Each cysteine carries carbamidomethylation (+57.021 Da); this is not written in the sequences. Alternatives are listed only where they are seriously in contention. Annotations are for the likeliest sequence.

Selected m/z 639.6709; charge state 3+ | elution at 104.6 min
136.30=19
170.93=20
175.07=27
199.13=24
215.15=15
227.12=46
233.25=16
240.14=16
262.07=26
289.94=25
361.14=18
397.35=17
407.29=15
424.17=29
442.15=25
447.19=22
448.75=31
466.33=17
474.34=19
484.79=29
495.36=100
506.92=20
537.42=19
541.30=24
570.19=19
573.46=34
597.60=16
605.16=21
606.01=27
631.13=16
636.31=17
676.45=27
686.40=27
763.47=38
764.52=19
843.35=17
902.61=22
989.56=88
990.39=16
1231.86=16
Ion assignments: y1 175.07 | a3 262.07 | y2 361.14 | b5-H2O 442.15 | y3 474.34 | y8 2+ 495.36 | b6 573.46 | y4 605.16 | y5 676.45 | b7 686.40 | y6 763.47 | y6 isotope 764.52 | y8 989.56 | y8 isotope 990.39 | y10 1231.86
Likeliest peptide: AMSIGLLIEPESAMIWR, secure, 99%
Modifications: none; Elemental formula: C86H141N21O24S2; Theoretical neutral mass: 1915.9900 Da; Intensity explained: 48%; Cleavages seen: 9 of 16; Residues whose order the peaks leave open: A1-L6, I8-E9, P10-E11

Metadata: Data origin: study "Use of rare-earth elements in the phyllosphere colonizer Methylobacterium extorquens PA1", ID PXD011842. Species: Methylorubrum extorquens PA1. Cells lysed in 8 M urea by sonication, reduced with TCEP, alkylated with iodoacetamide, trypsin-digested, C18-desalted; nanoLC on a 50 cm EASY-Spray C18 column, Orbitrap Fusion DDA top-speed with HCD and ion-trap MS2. Proteins were cut into peptides with trypsin. The peptide ions were fragmented by HCD; the mass spectrometer was Orbitrap Fusion. Expect fragment mass errors of up to 0.5 m/z.